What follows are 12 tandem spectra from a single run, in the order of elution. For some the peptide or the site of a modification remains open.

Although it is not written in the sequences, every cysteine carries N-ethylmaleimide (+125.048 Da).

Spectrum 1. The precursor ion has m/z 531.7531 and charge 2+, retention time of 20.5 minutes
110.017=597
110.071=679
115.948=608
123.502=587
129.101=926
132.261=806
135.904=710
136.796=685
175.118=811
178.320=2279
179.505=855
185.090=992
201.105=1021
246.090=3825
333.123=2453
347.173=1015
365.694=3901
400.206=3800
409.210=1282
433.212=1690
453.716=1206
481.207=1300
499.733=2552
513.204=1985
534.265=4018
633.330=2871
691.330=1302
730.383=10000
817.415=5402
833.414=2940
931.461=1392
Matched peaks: 730.383 [y(7)]; 817.415 [y(8)]; 534.265 [y(5)]; 365.694 [y(7)(2+)]; 246.090 [b(2)]; 400.206 [y(8)-18(2+)]; 633.330 [y(6)]; 333.123 [b(3)]; 433.212 [y(4)]; 931.461 [y(9)]; 409.210 [y(8)(2+)]; 185.090 [SP internal]; 175.118 [y(1)]
Peptide matches:
1) MNSPVTSNGR (0.99)
PTMs: none
Precursor neutral mass: 1061.492 Da
Specificity: one end was not made by the enzyme
Order not fixed by the main ion series: S7-G9

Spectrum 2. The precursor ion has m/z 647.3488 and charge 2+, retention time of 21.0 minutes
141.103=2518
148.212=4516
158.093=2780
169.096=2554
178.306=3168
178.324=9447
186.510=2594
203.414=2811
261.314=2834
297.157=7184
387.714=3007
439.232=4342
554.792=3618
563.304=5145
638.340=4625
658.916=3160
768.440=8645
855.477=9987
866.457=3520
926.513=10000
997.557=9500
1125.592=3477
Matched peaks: 926.513 [y(9)]; 855.477 [y(8)]; 997.557 [y(10)]; 768.440 [y(7)]; 297.157 [b(3)]; 563.304 [y(11)(2+)]; 638.340 [parent-18(2+)]; 439.232 [b(5)]; 554.792 [y(11)-17(2+)]; 1125.592 [y(11)]; 169.096 [b(2)]; 141.103 [a(2)]
Peptide matches:
1) PAQAASPARPAEK (0.90)
PTMs: none
Precursor neutral mass: 1292.683 Da
Specificity: one end was not made by the enzyme
Order not fixed by the main ion series: P1-A2, P7-K13

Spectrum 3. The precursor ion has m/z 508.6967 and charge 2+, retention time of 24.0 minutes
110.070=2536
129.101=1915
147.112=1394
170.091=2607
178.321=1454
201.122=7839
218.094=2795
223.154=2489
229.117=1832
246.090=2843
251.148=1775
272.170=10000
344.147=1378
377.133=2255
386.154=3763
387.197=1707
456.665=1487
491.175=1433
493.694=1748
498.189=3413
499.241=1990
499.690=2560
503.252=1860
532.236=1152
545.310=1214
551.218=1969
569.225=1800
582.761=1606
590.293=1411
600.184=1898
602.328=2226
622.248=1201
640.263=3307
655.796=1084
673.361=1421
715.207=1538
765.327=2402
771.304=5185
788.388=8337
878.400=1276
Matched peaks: 272.170 [y(2)]; 771.304 [y(7)]; 386.154 [y(7)(2+)]; 498.189 [y(4)]; 640.263 [y(6)]; 246.090 [b(2)]; 218.094 [a(2)]; 499.690 [parent-18(2+)]; 377.133 [b(3)]; 551.218 [y(5)-18]; 569.225 [y(5)]; 622.248 [y(6)-18]
Peptide matches:
1) NMMAASDPR plus an aluminium ion in place of three protons (+23.958 Da), site not determined (0.90)
Precursor neutral mass: 1015.379 Da

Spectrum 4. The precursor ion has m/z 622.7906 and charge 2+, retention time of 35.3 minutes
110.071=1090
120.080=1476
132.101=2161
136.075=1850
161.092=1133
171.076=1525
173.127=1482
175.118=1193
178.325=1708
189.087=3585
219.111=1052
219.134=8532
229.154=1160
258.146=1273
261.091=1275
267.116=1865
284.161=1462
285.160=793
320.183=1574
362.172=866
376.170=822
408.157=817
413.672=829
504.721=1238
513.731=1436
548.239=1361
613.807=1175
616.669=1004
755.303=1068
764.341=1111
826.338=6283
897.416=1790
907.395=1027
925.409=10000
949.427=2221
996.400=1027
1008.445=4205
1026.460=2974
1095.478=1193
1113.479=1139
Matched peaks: 925.409 [b(9)]; 219.134 [y(2)]; 826.338 [b(8)]; 1008.445 [b(10)-18]; 189.087 [TS internal]; 1026.460 [b(10)]; 132.101 [y(1)]; 897.416 [a(9)]; 320.183 [y(3)]; 171.076 [TS-18 internal]; 513.731 [b(10)(2+)]; 548.239 [b(11)-18(2+)]; 504.721 [b(10)-18(2+)]; 1095.478 [b(11)-18]; 1113.479 [b(11)]; 161.092 [TS-28 internal]; 110.071 [immonium H]; 755.303 [b(7)]; 907.395 [b(9)-18]; 413.672 [b(8)(2+)]
Peptide matches:
1) NTGTHEDAVTSL (0.80)
Precursor neutral mass: 1243.567 Da

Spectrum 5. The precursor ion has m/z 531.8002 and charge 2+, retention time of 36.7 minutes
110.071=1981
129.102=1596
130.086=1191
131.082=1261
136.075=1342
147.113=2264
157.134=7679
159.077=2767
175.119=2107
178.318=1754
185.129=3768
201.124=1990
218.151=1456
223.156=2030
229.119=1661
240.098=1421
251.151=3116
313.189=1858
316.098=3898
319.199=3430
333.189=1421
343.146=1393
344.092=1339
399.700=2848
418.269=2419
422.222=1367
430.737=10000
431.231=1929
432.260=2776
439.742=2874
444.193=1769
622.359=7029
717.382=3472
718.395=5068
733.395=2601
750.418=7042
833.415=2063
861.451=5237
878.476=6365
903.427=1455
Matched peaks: 430.737 [y(8)-18(2+)]; 157.134 [a(2)]; 750.418 [y(7)]; 622.359 [y(6)]; 878.476 [y(8)]; 861.451 [y(8)-17]; 185.129 [b(2)]; 319.199 [y(3)]; 439.742 [y(8)(2+)]; 733.395 [y(7)-17]; 418.269 [y(4)]; 147.113 [y(1)]; 201.124 [y(2)-17]; 431.231 [y(8)-17(2+)]; 313.189 [b(3)]; 129.102 [y(1)-18]; 218.151 [y(2)]; 130.086 [y(1)-17]
Peptide matches:
1) ALQQGFVTAK (0.99)
PTMs: none
Precursor neutral mass: 1061.586 Da
Specificity: one end was not made by the enzyme
Order not fixed by the main ion series: A1-L2, G5-F6

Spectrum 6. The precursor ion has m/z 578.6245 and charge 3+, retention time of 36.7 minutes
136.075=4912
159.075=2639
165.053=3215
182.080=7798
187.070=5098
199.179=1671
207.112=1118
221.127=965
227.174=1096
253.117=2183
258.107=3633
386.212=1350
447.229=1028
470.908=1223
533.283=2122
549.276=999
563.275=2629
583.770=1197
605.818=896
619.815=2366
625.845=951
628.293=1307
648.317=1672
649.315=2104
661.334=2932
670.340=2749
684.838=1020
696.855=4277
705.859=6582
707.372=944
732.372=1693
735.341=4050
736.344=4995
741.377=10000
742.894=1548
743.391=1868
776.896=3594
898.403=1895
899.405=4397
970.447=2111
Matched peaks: 741.377 [b(14)(2+)]; 182.080 [y(1)]; 705.859 [b(13)(2+)]; 187.070 [AD internal]; 136.075 [immonium Y]; 696.855 [b(13)-18(2+)]; 776.896 [b(15)(2+)]; 661.334 [b(12)-18(2+)]; 670.340 [b(12)(2+)]; 159.075 [AD-28 internal]; 563.275 [b(10)(2+)]; 619.815 [b(11)(2+)]; 253.117 [y(2)]; 732.372 [b(14)-18(2+)]; 199.179 [a(2)]; 227.174 [b(2)]
Peptide matches:
1) ILETHAHADHLTAAAY (0.90)
PTMs: none
Precursor neutral mass: 1732.852 Da
Specificity: one end was not made by the enzyme
Order not fixed by the main ion series: E3-H10

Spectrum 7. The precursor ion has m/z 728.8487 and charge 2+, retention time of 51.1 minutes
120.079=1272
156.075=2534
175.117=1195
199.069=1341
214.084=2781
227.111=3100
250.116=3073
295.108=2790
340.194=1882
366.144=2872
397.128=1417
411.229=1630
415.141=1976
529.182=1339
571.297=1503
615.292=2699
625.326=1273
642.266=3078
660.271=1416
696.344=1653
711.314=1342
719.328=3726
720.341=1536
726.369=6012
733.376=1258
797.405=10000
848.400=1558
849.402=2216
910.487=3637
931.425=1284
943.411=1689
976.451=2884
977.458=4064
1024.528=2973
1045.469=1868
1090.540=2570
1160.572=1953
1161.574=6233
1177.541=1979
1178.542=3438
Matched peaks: 797.405 [y(8)]; 726.369 [y(7)]; 910.487 [y(9)]; 227.111 [y(2)]; 642.266 [b(6)-18]; 1024.528 [y(10)]; 156.075 [y(1)]; 415.141 [b(4)-18]; 340.194 [y(3)]; 411.229 [y(4)]; 660.271 [b(6)]; 199.069 [b(2)-18]; 529.182 [b(5)-18]; 625.326 [y(6)]
Peptide matches:
1) ESDTNLATDVAIAH (0.99)
PTMs: none
Precursor neutral mass: 1455.683 Da
Specificity: one end was not made by the enzyme
Order not fixed by the main ion series: E1-T4, D9-V10

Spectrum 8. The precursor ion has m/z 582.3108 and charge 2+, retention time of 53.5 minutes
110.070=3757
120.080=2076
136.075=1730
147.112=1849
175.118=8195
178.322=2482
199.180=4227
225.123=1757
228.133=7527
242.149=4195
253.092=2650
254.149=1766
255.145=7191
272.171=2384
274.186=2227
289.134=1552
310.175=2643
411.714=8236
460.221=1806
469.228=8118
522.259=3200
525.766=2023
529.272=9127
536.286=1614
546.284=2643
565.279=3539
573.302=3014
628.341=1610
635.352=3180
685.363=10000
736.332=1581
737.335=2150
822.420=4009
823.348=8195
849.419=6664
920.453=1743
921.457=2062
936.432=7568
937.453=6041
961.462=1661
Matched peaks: 685.363 [y(6)]; 529.272 [y(4)]; 411.714 [y(7)(2+)]; 175.118 [y(1)]; 469.228 [y(8)(2+)]; 937.453 [y(8)]; 199.180 [a(2)]; 822.420 [y(7)]; 110.070 [immonium H]; 635.352 [b(6)]; 573.302 [parent-18(2+)]; 253.092 [DH internal]; 525.766 [y(9)(2+)]; 460.221 [y(8)-18(2+)]; 254.149 [GVP internal]; 536.286 [b(5)]; 628.341 [y(5)]
Peptide matches:
1) LIDHGVPQER (0.99)
PTMs: none
Precursor neutral mass: 1162.607 Da
Specificity: one end was not made by the enzyme
Order not fixed by the main ion series: P7-E9

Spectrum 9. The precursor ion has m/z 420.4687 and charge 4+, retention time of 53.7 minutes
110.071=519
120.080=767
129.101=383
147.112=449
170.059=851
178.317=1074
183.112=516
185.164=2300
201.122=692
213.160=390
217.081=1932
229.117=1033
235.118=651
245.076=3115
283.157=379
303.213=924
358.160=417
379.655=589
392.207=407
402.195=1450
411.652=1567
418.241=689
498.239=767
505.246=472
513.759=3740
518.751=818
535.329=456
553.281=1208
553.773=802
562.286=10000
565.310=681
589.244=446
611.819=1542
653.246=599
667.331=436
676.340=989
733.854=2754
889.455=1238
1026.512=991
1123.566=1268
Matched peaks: 562.286 [y(9)(2+)]; 513.759 [y(8)(2+)]; 245.076 [DE internal]; 733.854 [y(12)(2+)]; 185.164 [a(2)]; 217.081 [DE-28 internal]; 611.819 [y(10)(2+)]; 1123.566 [y(9)]; 889.455 [y(7)]; 553.281 [y(9)-18(2+)]; 229.117 [LD internal]; 1026.512 [y(8)]; 676.340 [y(11)(2+)]; 303.213 [y(2)]; 553.773 [y(9)-17(2+)]; 120.080 [immonium F]; 201.122 [LD-28 internal]; 418.241 [y(3)]; 565.310 [y(4)]; 235.118 [PH internal]; 110.071 [immonium H]; 505.246 [y(8)-17(2+)]; 147.112 [y(1)]; 667.331 [y(11)-18(2+)]; 358.160 [LDE internal]; 213.160 [b(2)]; 129.101 [y(1)-18]; 283.157 [y(4)(2+)]
Peptide matches:
1) VLDEVPHD(-h2o)NLFDRK (0.85)
PTMs: dehydration on D8
Precursor neutral mass: 1677.846 Da
Order not fixed by the main ion series: V1-L2, D8-L10

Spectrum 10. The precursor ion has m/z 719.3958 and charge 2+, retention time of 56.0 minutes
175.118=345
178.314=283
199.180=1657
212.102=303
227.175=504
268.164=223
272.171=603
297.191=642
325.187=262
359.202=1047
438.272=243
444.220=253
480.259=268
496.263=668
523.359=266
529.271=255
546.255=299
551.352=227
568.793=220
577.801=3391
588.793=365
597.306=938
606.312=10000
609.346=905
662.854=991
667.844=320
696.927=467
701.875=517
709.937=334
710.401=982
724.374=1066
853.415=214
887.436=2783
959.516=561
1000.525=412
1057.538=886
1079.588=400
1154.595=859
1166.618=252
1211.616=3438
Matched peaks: 606.312 [y(11)(2+)]; 1211.616 [y(11)]; 577.801 [y(10)(2+)]; 887.436 [y(7)]; 199.180 [a(2)]; 724.374 [y(6)]; 359.202 [y(3)]; 662.854 [y(12)(2+)]; 597.306 [y(11)-18(2+)]; 609.346 [y(5)]; 1057.538 [y(9)]; 1154.595 [y(10)]; 496.263 [y(4)]; 272.171 [y(2)]; 227.175 [b(2)]; 1000.525 [y(8)]; 1079.588 [b(10)]; 175.118 [y(1)]; 212.102 [GPG internal]; 546.255 [PGLYD internal]; 523.359 [a(6)]; 325.187 [IGPG internal]; 529.271 [y(9)(2+)]; 444.220 [y(7)(2+)]; 1166.618 [b(11)]; 438.272 [b(5)]; 551.352 [b(6)]; 268.164 [IGP internal]; 568.793 [y(10)-18(2+)]
Peptide matches:
1) LIGPGLYDIHSPR (0.99)
PTMs: none
Precursor neutral mass: 1436.777 Da
Specificity: one end was not made by the enzyme
Order not fixed by the main ion series: none

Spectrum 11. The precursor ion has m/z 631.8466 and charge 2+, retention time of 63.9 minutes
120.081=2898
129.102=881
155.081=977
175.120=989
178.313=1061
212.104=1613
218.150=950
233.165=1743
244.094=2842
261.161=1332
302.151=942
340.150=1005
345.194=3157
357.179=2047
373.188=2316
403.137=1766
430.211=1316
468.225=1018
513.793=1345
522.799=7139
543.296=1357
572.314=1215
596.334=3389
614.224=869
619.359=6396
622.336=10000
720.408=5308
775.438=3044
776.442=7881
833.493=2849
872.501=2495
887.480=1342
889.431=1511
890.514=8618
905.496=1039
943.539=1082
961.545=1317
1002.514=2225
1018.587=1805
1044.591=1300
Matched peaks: 890.514 [y(8)]; 522.799 [y(10)(2+)]; 619.359 [y(5)]; 720.408 [y(6)]; 596.334 [y(11)(2+)]; 345.194 [a(4)]; 120.081 [immonium F]; 833.493 [y(7)]; 872.501 [y(8)-18]; 373.188 [b(4)]; 212.104 [T(-h2o)AG internal]; 543.296 [b(6)]; 513.793 [y(10)-18(2+)]; 961.545 [y(9)]; 430.211 [b(5)]; 1044.591 [y(10)]; 943.539 [y(9)-18]; 175.120 [y(1)]; 155.081 [T(-h2o)A internal]; 302.151 [b(3)]
Peptide matches:
1) AFT(-h2o)AGLTPAYLR (0.90)
PTMs: dehydration on T3
Precursor neutral mass: 1261.679 Da
Order not fixed by the main ion series: P8-L11

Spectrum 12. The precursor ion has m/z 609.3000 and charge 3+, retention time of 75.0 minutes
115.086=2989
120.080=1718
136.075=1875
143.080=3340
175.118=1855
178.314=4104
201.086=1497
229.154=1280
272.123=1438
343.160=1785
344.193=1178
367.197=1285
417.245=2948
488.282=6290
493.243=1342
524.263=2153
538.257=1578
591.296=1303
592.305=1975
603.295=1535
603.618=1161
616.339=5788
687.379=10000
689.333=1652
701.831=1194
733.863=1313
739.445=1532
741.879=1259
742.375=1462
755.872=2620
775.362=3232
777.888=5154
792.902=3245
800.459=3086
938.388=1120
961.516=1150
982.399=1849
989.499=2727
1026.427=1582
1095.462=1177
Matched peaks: 687.379 [y(6)]; 488.282 [y(4)]; 616.339 [y(5)]; 777.888 [y(15)(2+)]; 143.080 [b(2)]; 800.459 [y(7)]; 115.086 [a(2)]; 417.245 [y(3)]; 175.118 [y(1)]; 343.160 [b(4)]; 1026.427 [b(11)]; 603.295 [parent-18(3+)]; 201.086 [AE internal]; 742.375 [y(14)(2+)]; 272.123 [b(3)]; 733.863 [y(14)-17(2+)]; 344.193 [y(6)(2+)]; 603.618 [parent-17(3+)]
Peptide matches:
1) AAEAAGSTETLIAQALER with an aluminium ion in place of three protons (+23.958 Da) (unlocalised) (0.90)
Precursor neutral mass: 1824.878 Da

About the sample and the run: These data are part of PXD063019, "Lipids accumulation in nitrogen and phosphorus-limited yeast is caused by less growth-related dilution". Organisms in this study: Yarrowia lipolytica and Rhodotorula toruloides. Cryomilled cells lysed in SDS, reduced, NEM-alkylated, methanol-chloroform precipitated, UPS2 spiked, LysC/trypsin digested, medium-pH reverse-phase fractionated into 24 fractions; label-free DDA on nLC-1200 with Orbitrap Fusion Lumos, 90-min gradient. Recorded for this sample: strain: IFO0880; material: cells; method: label-free data-dependent acquisition, Orbitrap Fusion Lumos. Proteins were digested with trypsin. Peptides were fragmented with HCD.